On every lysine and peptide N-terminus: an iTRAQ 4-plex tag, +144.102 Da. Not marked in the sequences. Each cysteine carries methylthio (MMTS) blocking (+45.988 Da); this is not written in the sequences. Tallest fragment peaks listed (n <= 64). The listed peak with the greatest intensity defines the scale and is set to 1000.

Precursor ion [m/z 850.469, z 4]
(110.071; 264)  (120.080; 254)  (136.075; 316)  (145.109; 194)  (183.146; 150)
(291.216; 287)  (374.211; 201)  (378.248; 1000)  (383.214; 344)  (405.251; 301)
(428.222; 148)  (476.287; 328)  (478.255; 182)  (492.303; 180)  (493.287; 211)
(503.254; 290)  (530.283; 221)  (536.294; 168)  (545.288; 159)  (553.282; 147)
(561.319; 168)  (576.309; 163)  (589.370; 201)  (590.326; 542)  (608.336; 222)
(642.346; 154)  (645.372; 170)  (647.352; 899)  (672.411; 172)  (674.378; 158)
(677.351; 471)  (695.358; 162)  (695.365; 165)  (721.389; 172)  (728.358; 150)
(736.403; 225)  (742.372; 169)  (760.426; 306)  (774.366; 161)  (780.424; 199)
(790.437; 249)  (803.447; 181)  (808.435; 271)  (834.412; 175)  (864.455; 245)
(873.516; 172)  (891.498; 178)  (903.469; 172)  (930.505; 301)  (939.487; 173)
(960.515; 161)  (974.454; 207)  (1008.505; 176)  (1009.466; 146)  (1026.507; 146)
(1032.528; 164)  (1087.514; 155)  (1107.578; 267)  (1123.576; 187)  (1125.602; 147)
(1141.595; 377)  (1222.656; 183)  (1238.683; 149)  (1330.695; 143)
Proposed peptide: THPGASIMSVPPPIAIM[Oxidation]PLYEYLLGPDSK (prob. 98%)
Modified residues: oxidation on M17
Elemental formula: C151[13C]6H248N34[15N]2O43S2
Matched intensity: 53%
Cleavages seen: 15 of 28
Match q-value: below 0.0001
Protein match: Putative glucose/ribitol short chain dehydrogenase (sdrA, Q9KIW5)
Position in protein: 207-235
Neutral mass: 3397.847 Da
Residues whose order the peaks leave open: T1-H2, P3-A5, P12-P18, L19-Y22, P26-D27
Labelled peaks: imm(H) (110.071), imm(Y) (136.075), tag ion (145.109), y1 (291.216), y2 (378.248), b2 (383.214), internal-PPPI (405.251), internal-PPPIA (476.287), internal-PPPIAI (589.370), y4 (590.326), b5 (608.336), y5 (647.352), b6-H2O (677.351), b6 (695.358), y11(2+) (721.389), y6 (760.426), b7-H2O (790.437), b7 (808.435), y13-H2O(2+) (834.412), y7 (873.516), b8 (939.487), b9-H2O (1008.505), b9 (1026.507), b10-H2O (1107.578), b10 (1125.602), b11 (1222.656)

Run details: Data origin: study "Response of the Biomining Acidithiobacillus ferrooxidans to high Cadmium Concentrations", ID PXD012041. The sample was sourced from Acidithiobacillus ferrooxidans ATCC 53993. The sample: strain: ATCC 53993; material: cells; itraq mix: control (114), adapted to 100 mM CdSO4 (115), 60 min shock in 75 mM CdSO4 (116). Digested with trypsin. The measurements were made on TripleTOF 5600.